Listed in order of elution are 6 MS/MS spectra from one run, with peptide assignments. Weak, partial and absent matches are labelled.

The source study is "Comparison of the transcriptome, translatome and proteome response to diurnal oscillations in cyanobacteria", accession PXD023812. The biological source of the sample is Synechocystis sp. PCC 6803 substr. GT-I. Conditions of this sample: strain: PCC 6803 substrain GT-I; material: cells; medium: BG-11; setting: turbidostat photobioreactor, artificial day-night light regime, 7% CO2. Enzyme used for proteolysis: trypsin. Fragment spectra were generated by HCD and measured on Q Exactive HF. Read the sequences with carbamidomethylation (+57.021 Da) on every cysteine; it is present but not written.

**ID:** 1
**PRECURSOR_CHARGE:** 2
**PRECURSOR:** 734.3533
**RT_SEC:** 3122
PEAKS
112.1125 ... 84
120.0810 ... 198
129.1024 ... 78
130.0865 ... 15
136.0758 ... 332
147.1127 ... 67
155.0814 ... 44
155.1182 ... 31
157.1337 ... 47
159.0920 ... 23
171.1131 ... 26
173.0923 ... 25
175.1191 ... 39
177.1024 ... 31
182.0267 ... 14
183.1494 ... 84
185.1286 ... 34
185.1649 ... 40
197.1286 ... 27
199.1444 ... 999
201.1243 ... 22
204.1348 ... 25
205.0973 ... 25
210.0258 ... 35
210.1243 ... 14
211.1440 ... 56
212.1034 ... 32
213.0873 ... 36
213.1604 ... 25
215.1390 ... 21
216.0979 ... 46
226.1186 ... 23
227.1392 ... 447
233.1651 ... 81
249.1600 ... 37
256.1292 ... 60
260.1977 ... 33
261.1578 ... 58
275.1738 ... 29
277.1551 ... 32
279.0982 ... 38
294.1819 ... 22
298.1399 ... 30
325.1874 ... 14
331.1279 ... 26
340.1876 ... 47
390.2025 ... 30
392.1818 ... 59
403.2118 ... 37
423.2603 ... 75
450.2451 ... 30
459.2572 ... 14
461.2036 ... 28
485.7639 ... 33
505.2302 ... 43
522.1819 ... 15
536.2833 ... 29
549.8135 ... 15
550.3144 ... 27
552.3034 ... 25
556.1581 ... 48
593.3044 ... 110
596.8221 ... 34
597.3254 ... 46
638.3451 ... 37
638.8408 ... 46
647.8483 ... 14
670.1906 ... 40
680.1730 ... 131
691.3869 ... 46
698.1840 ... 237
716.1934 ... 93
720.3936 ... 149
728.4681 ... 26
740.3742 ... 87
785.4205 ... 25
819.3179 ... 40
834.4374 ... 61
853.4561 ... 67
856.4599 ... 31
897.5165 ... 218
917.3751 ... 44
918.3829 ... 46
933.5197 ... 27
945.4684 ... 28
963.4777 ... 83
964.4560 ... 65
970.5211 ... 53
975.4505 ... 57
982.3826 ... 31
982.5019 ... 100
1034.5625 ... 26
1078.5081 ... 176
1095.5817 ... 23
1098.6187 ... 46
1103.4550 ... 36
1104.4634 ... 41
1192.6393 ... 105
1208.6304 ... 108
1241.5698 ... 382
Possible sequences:
  [Delta:H(2)C(2)]-SLYDENPAEYLK (60%)
Assigned peaks: {"y1": 147.11, "y2": 260.20, "y3": 423.26, "y4": 552.30, "y6": 720.39, "y7": 834.44, "y8": 963.48, "y9": 1078.51, "y10": 1241.57, "b2": 227.14, "b3": 390.20, "b4": 505.23, "y1-H2O": 129.10, "y1-NH3": 130.09, "y8-H2O": 945.47, "a2": 199.14, "internal NP": 212.10, "internal LY-CO": 249.16, "internal LY": 277.16, "internal YD": 279.10, "internal PAE": 298.14, "internal LYD": 392.18, "internal PAEY": 461.20, "internal YDEN": 522.18, "Imm-Y": 136.08}

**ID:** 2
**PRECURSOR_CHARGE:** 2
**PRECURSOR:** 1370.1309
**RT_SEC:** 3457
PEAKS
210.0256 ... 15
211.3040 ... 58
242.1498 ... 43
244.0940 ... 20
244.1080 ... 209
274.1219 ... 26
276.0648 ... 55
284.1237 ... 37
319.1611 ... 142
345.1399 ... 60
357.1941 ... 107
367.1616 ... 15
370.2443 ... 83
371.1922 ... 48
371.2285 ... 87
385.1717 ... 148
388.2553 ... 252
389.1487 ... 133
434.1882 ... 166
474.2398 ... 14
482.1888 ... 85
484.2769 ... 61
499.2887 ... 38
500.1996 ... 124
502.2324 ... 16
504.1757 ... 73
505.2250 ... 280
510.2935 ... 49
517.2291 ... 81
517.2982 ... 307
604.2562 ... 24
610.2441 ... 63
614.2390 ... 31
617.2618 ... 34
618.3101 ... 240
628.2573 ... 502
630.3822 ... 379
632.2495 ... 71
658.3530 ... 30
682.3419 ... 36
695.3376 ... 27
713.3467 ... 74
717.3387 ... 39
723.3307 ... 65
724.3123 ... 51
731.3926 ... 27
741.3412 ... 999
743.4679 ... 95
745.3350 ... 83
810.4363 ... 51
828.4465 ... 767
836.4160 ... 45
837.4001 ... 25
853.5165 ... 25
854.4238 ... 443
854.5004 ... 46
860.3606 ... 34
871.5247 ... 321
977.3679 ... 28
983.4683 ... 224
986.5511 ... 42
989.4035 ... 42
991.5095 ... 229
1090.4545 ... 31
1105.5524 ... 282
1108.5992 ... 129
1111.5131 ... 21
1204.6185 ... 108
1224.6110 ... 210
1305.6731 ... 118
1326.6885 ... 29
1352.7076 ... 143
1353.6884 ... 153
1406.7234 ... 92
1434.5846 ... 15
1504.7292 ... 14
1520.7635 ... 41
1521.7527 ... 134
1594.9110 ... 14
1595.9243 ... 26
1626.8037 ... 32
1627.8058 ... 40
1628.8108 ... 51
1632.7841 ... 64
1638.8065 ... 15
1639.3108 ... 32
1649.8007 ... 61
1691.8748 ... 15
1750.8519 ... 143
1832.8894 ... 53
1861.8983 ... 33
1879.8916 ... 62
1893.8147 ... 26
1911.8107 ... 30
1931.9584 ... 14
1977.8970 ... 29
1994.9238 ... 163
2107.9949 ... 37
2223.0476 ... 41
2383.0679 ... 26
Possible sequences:
  GWICDIDETQN[Deamidated]TTVNYPILADGDK (90%)
  GWICDIDETQ[Deamidated]NTTVNYPILADGDK (5%)
Share of listed intensity explained: 41%
Assigned peaks for the first candidate: {"y3": 319.16, "y4": 434.19, "y5": 505.23, "y6": 618.31, "y7": 731.39, "y8": 828.45, "y9": 991.51, "y10": 1105.55, "y11": 1204.62, "y12": 1305.67, "y13": 1406.72, "y14": 1521.75, "y15": 1649.80, "y16": 1750.85, "y17": 1879.89, "y18": 1994.92, "y19": 2107.99, "y20": 2223.05, "y21": 2383.07, "b2": 244.11, "b3": 357.19, "b5": 632.25, "b6": 745.34, "b7": 860.36, "b8": 989.40, "b9": 1090.45, "b12": 1434.58, "b16": 1911.81, "y8-H2O": 810.44, "y14-NH3": 1504.73, "y15-NH3": 1632.78, "y17-H2O": 1861.90, "y18-NH3": 1977.90, "b5-H2O": 614.24, "a5": 604.26, "a6": 717.34, "internal ADG": 244.09, "internal TQN[Deamidated]": 345.14, "internal ICD": 389.15, "internal ICDI": 502.23, "internal CDID": 504.18, "internal PILAD": 510.29}

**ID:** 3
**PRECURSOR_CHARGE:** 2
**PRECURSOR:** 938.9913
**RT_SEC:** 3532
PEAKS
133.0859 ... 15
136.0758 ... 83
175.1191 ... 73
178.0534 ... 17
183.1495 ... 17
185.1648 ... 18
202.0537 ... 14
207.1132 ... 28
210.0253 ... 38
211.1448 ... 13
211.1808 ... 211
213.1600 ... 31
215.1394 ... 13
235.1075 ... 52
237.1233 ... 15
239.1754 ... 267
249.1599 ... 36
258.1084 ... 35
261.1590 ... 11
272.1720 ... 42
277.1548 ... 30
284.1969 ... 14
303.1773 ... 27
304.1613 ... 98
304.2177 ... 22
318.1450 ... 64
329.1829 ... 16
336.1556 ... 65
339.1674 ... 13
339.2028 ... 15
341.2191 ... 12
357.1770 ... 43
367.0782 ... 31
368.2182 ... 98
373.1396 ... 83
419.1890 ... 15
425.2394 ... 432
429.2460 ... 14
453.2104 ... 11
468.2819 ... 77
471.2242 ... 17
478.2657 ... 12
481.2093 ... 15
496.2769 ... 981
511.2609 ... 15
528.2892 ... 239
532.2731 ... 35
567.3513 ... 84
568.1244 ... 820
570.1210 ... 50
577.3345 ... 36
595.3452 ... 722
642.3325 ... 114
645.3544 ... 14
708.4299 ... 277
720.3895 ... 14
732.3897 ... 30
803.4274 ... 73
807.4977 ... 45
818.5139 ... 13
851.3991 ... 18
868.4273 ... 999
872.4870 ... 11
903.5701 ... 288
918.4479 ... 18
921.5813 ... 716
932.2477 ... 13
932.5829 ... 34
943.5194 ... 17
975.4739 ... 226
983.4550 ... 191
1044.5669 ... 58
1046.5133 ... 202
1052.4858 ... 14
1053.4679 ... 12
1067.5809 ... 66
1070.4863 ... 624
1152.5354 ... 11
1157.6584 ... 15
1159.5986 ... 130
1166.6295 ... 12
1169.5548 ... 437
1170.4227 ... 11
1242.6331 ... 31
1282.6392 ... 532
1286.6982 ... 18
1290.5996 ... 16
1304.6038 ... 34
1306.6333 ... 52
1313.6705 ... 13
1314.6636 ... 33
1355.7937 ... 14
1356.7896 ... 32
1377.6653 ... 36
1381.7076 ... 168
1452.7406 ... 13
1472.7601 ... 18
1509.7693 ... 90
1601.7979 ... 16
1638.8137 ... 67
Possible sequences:
  [Delta:H(2)C(2)]-VLEGAVLVSDPENPQQR (90%)
Share of listed intensity explained: 63%
Assigned peaks: {"y1": 175.12, "y2": 303.18, "y4": 528.29, "y5": 642.33, "y7": 868.43, "y8": 983.46, "y9": 1070.49, "y10": 1169.55, "y11": 1282.64, "y12": 1381.71, "y13": 1452.74, "y14": 1509.77, "y15": 1638.81, "b2": 239.18, "b3": 368.22, "b4": 425.24, "b5": 496.28, "b6": 595.35, "b7": 708.43, "b8": 807.50, "y4-NH3": 511.26, "y7-NH3": 851.40, "y9-H2O": 1052.49, "y9-NH3": 1053.47, "y10-NH3": 1152.54, "b5-H2O": 478.27, "b6-H2O": 577.33, "a2": 211.18, "a5": 468.28, "a6": 567.35, "internal VL-CO": 185.16, "internal VL": 213.16, "internal EGA": 258.11, "internal AVL": 284.20, "internal GAVL": 341.22, "internal EGAV": 357.18}

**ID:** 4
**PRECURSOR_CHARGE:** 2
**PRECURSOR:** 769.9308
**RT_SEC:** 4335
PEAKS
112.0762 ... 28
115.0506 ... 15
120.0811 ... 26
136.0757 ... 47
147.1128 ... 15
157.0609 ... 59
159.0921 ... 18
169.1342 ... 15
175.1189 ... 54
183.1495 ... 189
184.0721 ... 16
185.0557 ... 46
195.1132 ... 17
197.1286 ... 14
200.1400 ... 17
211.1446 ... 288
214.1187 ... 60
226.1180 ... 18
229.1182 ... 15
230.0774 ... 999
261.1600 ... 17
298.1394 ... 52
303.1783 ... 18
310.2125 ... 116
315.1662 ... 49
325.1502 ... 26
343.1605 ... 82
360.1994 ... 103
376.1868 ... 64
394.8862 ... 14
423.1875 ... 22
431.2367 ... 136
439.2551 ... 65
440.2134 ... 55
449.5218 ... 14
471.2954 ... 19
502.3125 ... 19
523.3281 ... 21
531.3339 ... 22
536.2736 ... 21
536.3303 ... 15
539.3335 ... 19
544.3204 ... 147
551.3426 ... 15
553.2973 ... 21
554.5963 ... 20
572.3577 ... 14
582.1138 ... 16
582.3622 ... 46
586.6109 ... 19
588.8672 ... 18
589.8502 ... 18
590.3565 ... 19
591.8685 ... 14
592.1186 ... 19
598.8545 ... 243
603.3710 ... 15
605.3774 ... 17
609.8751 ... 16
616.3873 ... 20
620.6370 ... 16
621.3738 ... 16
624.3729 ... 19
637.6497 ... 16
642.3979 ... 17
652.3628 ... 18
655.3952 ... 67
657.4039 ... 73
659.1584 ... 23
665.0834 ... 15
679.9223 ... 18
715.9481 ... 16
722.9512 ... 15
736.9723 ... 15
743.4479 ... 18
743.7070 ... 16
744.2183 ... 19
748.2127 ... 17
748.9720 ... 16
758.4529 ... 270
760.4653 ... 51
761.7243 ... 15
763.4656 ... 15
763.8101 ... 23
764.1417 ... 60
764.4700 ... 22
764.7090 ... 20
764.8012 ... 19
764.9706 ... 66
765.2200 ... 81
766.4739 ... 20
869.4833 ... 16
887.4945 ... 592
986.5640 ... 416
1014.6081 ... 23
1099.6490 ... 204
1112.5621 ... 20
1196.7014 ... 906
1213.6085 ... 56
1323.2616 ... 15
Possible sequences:
  NN[Deamidated]LPLVETLLAGGAR (90%)
  N[Deamidated]NLPLVETLLAGGAR (10%)
Share of listed intensity explained: 76%
Assigned peaks for the first candidate: {"y1": 175.12, "y3": 303.18, "y4": 360.20, "y5": 431.24, "y6": 544.32, "y7": 657.40, "y8": 758.45, "y9": 887.49, "y10": 986.56, "y11": 1099.65, "y12": 1196.70, "y12^2": 598.85, "y13^2": 655.40, "b2": 230.08, "b3": 343.16, "b4": 440.21, "b5": 553.30, "b6": 652.36, "y9-H2O": 869.48, "y12-H2O^2": 589.85, "b3-H2O": 325.15, "b4-NH3": 423.19, "b5-NH3": 536.27, "a3": 315.17, "a6": 624.37, "internal GG": 115.05, "internal LP-CO": 183.15, "internal LP": 211.14, "internal N[Deamidated]L": 229.12, "internal PLV": 310.21, "internal N[Deamidated]LPL": 439.26, "y12-H2O^2 M+1": 590.36}

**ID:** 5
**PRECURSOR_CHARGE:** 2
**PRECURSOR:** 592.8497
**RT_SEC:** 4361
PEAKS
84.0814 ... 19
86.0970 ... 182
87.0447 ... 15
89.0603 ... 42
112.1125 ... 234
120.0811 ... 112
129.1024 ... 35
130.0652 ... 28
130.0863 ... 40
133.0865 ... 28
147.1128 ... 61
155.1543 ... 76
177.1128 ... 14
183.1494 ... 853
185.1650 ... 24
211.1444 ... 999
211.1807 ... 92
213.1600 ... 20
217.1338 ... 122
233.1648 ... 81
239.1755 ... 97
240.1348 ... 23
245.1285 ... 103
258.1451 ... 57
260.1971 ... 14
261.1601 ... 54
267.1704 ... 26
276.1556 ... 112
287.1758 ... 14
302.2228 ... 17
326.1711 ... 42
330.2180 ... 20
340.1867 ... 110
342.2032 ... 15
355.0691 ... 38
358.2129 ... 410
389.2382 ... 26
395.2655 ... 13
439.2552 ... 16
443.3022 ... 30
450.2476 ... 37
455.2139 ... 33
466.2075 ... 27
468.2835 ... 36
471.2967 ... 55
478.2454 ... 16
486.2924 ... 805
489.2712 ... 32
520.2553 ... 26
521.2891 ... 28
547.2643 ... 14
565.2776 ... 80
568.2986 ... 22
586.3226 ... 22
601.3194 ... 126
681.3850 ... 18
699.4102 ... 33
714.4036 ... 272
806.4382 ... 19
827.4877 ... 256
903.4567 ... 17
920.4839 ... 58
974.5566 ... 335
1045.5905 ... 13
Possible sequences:
  [Delta:H(2)C(2)]-LAFIIDPLEK (90%)
Share of listed intensity explained: 82%
Assigned peaks: {"y1": 147.11, "y2": 276.16, "y3": 389.24, "y4": 486.29, "y5": 601.32, "y6": 714.40, "y7": 827.49, "y8": 974.56, "y9": 1045.59, "b2": 211.14, "b3": 358.21, "b4": 471.30, "b6": 699.41, "y1-H2O": 129.10, "y1-NH3": 130.09, "y2-H2O": 258.15, "y4-H2O": 468.28, "a1": 112.11, "a2": 183.15, "a3": 330.22, "a4": 443.30, "internal FI-CO": 233.16, "internal FI": 261.16, "internal IDP": 326.17, "internal PLE": 340.19, "internal IID": 342.20, "internal IIDP": 439.26, "internal DPLE": 455.21, "internal FIID": 489.27, "Imm-K-NH3": 84.08, "Imm-L/I": 86.10, "Imm-F": 120.08}

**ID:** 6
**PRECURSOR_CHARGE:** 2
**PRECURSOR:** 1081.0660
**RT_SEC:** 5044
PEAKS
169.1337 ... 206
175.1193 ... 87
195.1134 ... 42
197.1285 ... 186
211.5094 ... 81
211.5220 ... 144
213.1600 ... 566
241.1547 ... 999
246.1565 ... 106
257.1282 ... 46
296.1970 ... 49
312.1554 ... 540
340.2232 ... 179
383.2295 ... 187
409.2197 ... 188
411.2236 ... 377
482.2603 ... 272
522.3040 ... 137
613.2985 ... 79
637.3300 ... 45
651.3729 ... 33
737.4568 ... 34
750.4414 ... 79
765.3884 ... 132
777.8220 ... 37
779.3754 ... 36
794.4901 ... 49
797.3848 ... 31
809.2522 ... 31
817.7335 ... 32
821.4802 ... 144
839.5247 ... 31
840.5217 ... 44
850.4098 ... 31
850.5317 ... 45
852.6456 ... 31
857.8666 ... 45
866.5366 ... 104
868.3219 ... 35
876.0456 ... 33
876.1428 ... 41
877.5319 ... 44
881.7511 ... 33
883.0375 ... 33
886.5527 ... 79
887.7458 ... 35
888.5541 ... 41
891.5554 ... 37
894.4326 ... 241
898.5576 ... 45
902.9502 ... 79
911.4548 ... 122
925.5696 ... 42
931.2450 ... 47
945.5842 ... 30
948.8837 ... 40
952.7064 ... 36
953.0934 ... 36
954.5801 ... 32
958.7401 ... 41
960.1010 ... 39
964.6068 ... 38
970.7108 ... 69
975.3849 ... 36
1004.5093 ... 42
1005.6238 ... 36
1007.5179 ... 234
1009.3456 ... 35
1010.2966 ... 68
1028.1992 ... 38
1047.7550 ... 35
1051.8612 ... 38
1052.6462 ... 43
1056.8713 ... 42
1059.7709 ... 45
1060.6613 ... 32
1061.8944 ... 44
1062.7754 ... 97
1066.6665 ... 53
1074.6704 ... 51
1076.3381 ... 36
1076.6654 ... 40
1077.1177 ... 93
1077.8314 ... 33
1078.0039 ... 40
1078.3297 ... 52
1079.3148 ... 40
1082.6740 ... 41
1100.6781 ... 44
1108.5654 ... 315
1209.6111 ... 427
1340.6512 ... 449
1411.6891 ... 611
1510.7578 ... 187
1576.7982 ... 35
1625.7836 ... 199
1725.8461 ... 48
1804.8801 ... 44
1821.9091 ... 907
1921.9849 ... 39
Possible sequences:
  [Delta:H(2)C(2)]-TLVPVDVAMTTLEQDIYAR (85%)
Share of listed intensity explained: 72%
Assigned peaks: {"y1": 175.12, "y2": 246.16, "y3": 409.22, "y4": 522.30, "y5": 637.33, "y6": 765.39, "y7": 894.43, "y8": 1007.52, "y9": 1108.57, "y10": 1209.61, "y11": 1340.65, "y12": 1411.69, "y13": 1510.76, "y14": 1625.78, "y16": 1821.91, "y16^2": 911.45, "b2": 241.15, "b3": 340.22, "b6": 651.37, "b7": 750.44, "b8": 821.48, "y16-NH3": 1804.88, "y16-NH3^2": 902.95, "a2": 213.16, "internal VP-CO": 169.13, "internal VP": 197.13, "internal VPV": 296.20, "internal PVD": 312.16, "internal VPVD": 411.22, "internal PVDVA": 482.26, "internal PVDVAM": 613.30}